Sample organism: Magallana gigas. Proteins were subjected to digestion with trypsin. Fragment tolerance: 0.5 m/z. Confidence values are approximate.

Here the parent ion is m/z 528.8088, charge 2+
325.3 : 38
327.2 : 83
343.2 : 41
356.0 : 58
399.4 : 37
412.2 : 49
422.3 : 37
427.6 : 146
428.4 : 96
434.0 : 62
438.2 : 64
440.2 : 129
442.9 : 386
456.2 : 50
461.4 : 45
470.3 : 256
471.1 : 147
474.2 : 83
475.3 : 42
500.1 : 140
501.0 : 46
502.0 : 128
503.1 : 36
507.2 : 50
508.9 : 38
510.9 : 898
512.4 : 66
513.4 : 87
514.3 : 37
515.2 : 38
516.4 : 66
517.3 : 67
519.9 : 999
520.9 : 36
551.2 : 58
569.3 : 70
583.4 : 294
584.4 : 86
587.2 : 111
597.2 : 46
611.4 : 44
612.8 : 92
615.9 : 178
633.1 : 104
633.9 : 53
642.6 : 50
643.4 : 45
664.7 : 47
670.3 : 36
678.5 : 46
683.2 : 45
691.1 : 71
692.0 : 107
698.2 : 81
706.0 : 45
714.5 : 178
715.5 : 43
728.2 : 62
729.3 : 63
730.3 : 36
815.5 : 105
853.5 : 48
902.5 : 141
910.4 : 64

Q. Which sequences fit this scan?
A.
  GPSTMLPLLK (0.99)

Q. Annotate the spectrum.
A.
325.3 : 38 n/a
327.2 : 83 n/a
343.2 : 41 b4+
356.0 : 58 n/a
399.4 : 37 n/a
412.2 : 49 n/a
422.3 : 37 n/a
427.6 : 146 n/a
428.4 : 96 n/a
434.0 : 62 n/a
438.2 : 64 n/a
440.2 : 129 n/a
442.9 : 386 y8-H2O++
456.2 : 50 b5-H2O+
461.4 : 45 n/a
470.3 : 256 y4+
471.1 : 147 n/a
474.2 : 83 b5+
475.3 : 42 n/a
500.1 : 140 n/a
501.0 : 46 n/a
502.0 : 128 n/a
503.1 : 36 n/a
507.2 : 50 n/a
508.9 : 38 n/a
510.9 : 898 n/a
512.4 : 66 n/a
513.4 : 87 n/a
514.3 : 37 n/a
515.2 : 38 n/a
516.4 : 66 n/a
517.3 : 67 n/a
519.9 : 999 parent-H2O++
520.9 : 36 n/a
551.2 : 58 n/a
569.3 : 70 b6-H2O+
583.4 : 294 y5+
584.4 : 86 y5+ iso1
587.2 : 111 b6+
597.2 : 46 n/a
611.4 : 44 n/a
612.8 : 92 n/a
615.9 : 178 n/a
633.1 : 104 n/a
633.9 : 53 n/a
642.6 : 50 n/a
643.4 : 45 n/a
664.7 : 47 n/a
670.3 : 36 n/a
678.5 : 46 n/a
683.2 : 45 n/a
691.1 : 71 n/a
692.0 : 107 n/a
698.2 : 81 n/a
706.0 : 45 n/a
714.5 : 178 y6+
715.5 : 43 y6+ iso1
728.2 : 62 n/a
729.3 : 63 n/a
730.3 : 36 n/a
815.5 : 105 y7+
853.5 : 48 n/a
902.5 : 141 y8+
910.4 : 64 b9+